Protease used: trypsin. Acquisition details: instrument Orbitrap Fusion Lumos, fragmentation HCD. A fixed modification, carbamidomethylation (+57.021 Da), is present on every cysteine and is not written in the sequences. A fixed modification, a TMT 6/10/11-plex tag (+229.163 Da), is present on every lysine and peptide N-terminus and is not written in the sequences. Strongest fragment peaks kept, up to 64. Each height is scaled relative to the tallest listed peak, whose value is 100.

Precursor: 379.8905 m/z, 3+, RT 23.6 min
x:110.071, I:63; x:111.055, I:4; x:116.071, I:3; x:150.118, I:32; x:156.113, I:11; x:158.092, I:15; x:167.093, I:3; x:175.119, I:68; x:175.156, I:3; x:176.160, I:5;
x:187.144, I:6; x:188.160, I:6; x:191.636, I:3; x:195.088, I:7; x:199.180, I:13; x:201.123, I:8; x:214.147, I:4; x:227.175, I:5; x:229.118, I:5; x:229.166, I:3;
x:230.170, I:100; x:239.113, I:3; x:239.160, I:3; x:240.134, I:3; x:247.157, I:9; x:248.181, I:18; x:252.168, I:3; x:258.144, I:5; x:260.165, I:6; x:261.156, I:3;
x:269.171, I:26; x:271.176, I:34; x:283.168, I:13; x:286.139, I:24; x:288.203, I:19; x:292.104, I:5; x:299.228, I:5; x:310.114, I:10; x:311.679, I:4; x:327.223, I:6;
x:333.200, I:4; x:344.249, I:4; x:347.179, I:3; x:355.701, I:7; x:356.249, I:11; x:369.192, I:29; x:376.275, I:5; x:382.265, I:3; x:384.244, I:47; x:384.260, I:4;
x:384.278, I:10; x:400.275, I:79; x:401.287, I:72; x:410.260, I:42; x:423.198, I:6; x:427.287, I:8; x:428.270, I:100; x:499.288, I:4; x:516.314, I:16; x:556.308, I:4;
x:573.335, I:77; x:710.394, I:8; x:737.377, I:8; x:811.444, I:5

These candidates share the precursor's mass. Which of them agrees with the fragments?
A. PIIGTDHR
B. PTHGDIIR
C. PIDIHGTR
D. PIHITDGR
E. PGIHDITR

It is B, PTHGDIIR. b and y ions matched in the spectrum: 3 for A, 14 for B, 3 for C, 3 for D and 4 for E.

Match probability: 0.99
Explained peaks:
- 175.119: y1
- 288.203: y2
- 401.287: y3
- 516.314: y4
- 573.335: y5
- 710.394: y6
- 355.701: y6 2+
- 811.444: y7
- 327.223: b1
- 428.270: b2
- 283.168: b3 2+
- 311.679: b4 2+
- 737.377: b5
- 369.192: b5 2+
- 158.092: y1-NH3
- 271.176: y2-NH3
- 384.260: y3-NH3
- 499.288: y4-NH3
- 556.308: y5-NH3
- 410.260: b2-H2O
- 299.228: a1
- 400.275: a2
- 167.093: HG-CO internal
- 195.088: HG internal
- 199.180: II-CO internal
- 201.123: DI-CO internal
- 227.175: II internal
- 229.118: DI internal
- 239.113: TH internal
- 286.139: GDI internal
- 310.114: HGD internal
- 423.198: HGDI internal
- 110.071: imm H
- 230.170: intact tag